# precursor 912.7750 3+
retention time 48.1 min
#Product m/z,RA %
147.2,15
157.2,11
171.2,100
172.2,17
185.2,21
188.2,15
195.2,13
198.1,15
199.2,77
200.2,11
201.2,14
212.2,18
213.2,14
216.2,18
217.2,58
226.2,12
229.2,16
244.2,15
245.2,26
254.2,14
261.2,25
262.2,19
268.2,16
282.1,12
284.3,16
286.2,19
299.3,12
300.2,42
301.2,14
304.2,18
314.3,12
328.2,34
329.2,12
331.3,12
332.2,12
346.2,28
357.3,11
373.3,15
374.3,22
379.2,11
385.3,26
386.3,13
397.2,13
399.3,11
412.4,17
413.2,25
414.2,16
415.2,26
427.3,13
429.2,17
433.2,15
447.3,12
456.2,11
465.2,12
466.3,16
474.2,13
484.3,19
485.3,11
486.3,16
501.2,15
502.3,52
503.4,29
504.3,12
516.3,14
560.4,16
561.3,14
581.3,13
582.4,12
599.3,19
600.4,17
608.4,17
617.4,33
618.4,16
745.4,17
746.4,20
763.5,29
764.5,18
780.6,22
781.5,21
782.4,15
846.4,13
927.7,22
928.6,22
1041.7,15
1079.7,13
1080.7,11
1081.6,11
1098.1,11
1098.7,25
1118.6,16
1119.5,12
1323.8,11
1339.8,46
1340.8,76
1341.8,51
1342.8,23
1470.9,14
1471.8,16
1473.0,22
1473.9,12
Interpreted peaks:
- 147.2: y1
- 261.2: y2
- 374.3: y3
- 502.3: y4
- 617.4: y5
- 780.6: y6
- 927.7: y7
- 1339.8: y11
- 1470.9: y12
- 216.2: b2
- 244.2: y2-NH3
- 357.3: y3-NH3
- 198.1: b2-H2O
- 199.2: b2-NH3
- 286.2: b3-NH3
- 501.2: b5-H2O
- 745.4: b7-H2O
- 746.4: b7-NH3
- 846.4: b8-H2O
- 599.3: b6-NH3 or y5-H2O
- 763.5: b7 or y6-NH3
- 618.4: y5 M+1
Assignment: QSSESPFTTSTIMPSDIFYDKLNK
Estimated confidence: 90%
Competing matches: none in contention
Mods: none
Chemical formula: C121H186N28O42S
Precursor error: +1.2 ppm
Matched intensity: 26%
Bond coverage: 10 of 23
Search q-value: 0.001
Protein: Hexamerin 70c (Hex70c, A0A8U1C2Y4)
Residues the ladder does not order: Q1-S2, S3-I12, P14-I17

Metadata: This sample is of Apis mellifera origin. Sample details: material: hemocytes; extract: cell-surface tryptic shaving peptides. Protease used: trypsin. Spectra were recorded on Orbitrap Exploris 240 using HCD fragmentation. Fragment tolerance: 0.5 m/z.